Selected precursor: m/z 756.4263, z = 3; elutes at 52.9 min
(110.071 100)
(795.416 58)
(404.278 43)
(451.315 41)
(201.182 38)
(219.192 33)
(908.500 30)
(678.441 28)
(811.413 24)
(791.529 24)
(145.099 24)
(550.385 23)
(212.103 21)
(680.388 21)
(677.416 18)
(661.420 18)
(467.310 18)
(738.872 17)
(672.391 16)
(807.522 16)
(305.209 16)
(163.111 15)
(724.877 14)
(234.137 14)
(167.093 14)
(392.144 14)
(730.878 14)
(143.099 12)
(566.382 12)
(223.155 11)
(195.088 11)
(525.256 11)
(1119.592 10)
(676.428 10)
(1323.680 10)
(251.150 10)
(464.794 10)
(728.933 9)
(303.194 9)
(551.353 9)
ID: unassigned

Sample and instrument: The material is from Penaeus vannamei. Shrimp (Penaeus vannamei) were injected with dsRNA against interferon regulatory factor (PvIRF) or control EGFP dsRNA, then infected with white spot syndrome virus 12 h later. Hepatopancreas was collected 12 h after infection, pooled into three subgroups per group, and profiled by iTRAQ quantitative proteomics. The digestion used trypsin. Source instrument: Q Exactive HF.